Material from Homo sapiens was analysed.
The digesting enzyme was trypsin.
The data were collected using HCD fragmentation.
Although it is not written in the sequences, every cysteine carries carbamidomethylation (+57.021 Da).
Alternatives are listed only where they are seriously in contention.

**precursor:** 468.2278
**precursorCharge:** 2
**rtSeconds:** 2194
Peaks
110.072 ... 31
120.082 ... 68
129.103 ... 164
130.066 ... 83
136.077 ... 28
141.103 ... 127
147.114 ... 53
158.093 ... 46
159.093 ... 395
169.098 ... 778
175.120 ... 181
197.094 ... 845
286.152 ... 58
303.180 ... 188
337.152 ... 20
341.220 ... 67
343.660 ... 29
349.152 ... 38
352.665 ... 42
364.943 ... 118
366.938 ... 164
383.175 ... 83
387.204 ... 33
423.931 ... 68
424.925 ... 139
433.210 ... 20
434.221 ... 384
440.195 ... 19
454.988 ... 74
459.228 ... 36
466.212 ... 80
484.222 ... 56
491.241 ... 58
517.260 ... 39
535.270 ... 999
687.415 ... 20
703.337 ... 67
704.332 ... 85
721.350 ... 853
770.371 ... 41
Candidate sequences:
#1 [Acetyl]-TAWTMGAR (0.99)
PTMs: acetylation on the N-terminus
Elemental formula: C40H62N12O12S
Calculated mass: 934.4331 Da
Source protein: Ras and Rab interactor 2 (RIN2, Q8WYP3)
Position in protein: 2-9
What each peak is: [(535.270, "y5"), (721.350, "y6"), (197.094, "b2-H2O"), (159.093, "imm(W)"), (434.221, "y4"), (303.180, "y3"), (175.120, "y1"), (383.175, "b3-H2O"), (703.337, "y6-H2O"), (286.152, "y3-NH3"), (484.222, "b4-H2O"), (158.093, "y1-NH3"), (352.665, "y6-NH3++"), (517.260, "y5-H2O")]